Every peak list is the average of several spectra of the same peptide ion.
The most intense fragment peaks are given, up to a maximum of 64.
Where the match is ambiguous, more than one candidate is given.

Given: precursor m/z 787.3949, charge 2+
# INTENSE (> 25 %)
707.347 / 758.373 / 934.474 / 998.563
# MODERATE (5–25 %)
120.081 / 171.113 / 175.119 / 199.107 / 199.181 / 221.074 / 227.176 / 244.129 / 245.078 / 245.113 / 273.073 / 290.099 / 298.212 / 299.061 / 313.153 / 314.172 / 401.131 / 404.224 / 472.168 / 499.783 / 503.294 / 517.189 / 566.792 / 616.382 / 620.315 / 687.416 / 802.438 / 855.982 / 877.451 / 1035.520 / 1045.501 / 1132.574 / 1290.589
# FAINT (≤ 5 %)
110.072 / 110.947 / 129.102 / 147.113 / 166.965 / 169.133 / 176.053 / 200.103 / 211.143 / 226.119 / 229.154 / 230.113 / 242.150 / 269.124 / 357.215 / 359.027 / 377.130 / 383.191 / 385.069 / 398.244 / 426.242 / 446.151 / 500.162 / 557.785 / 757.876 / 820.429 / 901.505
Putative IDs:
1. CIQAC(+57.02)PVDAIVGATR - firm, 99%
Modified residues: carbamidomethylation on C5
Monoisotopic mass: 1572.7752 Da
Intensity explained: 28%
Cleavages seen: 8 of 14
Order taken from the database: C1-C5, G12-T14
Fragment matches:
175.119: y1
230.113: internal GAT
383.191: internal PVDA
404.224: y4
499.783: y10^2+
503.294: y5
616.382: y6
687.416: y7
802.438: y8
901.505: y9
998.563: y10

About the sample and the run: Sample origin: Escherichia coli. Fragmentation type: HCD.